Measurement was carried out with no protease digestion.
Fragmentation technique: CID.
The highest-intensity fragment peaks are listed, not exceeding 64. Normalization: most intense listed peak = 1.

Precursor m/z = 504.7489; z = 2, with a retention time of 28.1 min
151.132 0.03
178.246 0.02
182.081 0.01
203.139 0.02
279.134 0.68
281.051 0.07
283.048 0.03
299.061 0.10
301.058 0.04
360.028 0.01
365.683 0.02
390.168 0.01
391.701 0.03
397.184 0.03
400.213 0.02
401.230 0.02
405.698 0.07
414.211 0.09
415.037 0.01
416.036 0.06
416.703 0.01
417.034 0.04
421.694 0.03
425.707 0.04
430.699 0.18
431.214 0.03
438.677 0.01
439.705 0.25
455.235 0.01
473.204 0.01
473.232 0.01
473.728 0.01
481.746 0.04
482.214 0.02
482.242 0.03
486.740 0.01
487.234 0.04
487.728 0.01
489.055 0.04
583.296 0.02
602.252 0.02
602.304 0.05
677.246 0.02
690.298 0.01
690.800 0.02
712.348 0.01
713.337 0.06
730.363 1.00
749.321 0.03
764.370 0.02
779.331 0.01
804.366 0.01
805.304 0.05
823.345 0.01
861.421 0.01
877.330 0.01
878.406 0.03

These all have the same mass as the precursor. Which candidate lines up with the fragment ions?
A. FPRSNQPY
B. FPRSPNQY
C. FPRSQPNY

FPRSNQPY, option A.

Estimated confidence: 0.99
Fragment ions: 730.363 -> b6, 279.134 -> y2, 414.211 -> b7(2+), 405.698 -> b7-NH3(2+), 713.337 -> b6-NH3, 602.304 -> b5, 431.214 -> y7(2+), 764.370 -> y6, 401.230 -> b3, 365.683 -> b6(2+), 583.296 -> int PRSNQ, 861.421 -> y7, 182.081 -> y1, 390.168 -> y3-NH3, 455.235 -> int PRSN, 712.348 -> b6-H2O